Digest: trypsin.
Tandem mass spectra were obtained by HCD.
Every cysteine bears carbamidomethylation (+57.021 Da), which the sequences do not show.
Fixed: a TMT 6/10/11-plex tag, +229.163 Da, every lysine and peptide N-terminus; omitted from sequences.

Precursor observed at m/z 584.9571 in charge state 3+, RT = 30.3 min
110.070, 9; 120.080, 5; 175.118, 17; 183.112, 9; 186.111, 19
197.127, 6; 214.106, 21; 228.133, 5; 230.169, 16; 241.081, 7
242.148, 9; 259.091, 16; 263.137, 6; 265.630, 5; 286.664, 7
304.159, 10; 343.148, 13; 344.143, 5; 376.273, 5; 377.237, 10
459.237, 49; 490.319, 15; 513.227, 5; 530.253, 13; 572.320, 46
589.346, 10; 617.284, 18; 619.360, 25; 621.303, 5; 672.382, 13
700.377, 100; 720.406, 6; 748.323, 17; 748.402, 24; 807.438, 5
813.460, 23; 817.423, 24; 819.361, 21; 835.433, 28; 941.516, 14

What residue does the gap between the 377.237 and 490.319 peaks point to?
Here the gap is 113.082, a match for leucine or isoleucine (L/I) with its residue mass of 113.084.

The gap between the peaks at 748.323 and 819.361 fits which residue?
Spacing 71.038 -> alanine (A), residue mass 71.037.

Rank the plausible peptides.
1. FLEESVAMSPEER - 99%

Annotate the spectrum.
{"120.08": "F immonium", "175.12": "y_1", "230.17": "whole tag", "265.63": "y_4^2+", "304.16": "y_2", "377.24": "b_1", "490.32": "b_2", "513.23": "y_4-NH3", "530.25": "y_4", "617.28": "y_5", "619.36": "b_3", "720.41": "a_4", "748.32": "y_6", "748.40": "b_4", "807.44": "a_5", "817.42": "b_5-H2O", "819.36": "y_7", "835.43": "b_5"}

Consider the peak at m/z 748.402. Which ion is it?
At m/z 748.402 the ion is b_4, which denotes the first 4 residues (FLEE), charge 1+.

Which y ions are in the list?
y1, y2, y4, y5, y6 and y7.

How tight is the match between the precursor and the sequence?
The deviation from the calculated m/z of 584.9607 is -6.2 ppm.

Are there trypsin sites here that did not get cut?
Zero missed sites.